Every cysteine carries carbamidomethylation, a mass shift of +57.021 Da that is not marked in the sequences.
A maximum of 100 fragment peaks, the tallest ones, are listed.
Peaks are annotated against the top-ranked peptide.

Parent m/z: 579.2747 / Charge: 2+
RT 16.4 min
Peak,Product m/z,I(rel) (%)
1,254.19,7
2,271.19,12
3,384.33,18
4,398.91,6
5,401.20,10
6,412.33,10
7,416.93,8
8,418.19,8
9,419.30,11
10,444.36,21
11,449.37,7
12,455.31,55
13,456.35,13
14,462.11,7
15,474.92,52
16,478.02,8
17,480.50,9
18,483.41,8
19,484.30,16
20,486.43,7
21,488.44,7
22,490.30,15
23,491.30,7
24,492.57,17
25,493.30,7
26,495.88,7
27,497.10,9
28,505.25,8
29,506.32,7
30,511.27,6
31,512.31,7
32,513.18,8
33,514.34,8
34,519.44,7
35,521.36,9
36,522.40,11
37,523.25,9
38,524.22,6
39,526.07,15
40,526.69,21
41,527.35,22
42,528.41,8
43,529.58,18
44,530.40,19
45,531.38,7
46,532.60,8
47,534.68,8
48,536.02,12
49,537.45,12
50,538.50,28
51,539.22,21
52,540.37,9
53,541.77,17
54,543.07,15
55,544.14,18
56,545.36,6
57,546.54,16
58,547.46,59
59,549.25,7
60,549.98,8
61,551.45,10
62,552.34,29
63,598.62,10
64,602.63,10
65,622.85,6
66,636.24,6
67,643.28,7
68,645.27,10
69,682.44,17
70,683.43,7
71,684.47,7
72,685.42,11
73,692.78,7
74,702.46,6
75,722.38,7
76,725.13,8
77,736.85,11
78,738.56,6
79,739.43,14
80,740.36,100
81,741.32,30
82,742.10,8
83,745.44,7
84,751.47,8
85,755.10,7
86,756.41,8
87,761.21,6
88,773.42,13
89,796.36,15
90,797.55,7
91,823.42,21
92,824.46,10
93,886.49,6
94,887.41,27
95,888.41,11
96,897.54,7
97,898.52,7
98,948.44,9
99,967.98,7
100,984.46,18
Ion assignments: {"y3+": 419.30, "y5+": 643.28, "y6+": 740.36, "y7+": 887.41, "y9++": 522.40, "b3+": 271.19, "b4+": 418.19, "b7+": 739.43, "b8+": 886.49, "y4-NH3+": 539.22, "b4-NH3+ or y3-H2O+": 401.20, "y4-NH3+ isotope": 540.37, "y6+ isotope": 741.32, "y7+ isotope": 888.41}
Possible sequences: {"NGVM[+15.9949]PSHFSR[+10.0083]": 0.99}
PTMs: oxidation on M4 and a heavy SILAC label on R10
Error: +2.2 ppm
Share of listed intensity explained: 21%
Protein match: Small ribosomal subunit protein eS19 (RPS19, P39019)
Position in protein: 85-94
Taxon: Homo sapiens
Observed mass: 1156.535 Da
Order not fixed by the main ion series: G2-V3, S6-H7, S9-R10

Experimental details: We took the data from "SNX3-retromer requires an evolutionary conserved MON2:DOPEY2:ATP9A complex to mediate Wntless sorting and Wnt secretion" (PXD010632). The sample under study is from Homo sapiens. Conditions of this sample: strain: RPE-1; material: cell lysate; extract: GFP nanotrap immunoprecipitation; silac channels: GFP (light), GFP-SNX3 (medium), GFP-SNX12 (heavy). The proteins underwent trypsin digestion. Spectra were recorded on LTQ Orbitrap Velos using CID fragmentation. Fragment tolerance: 0.5 m/z.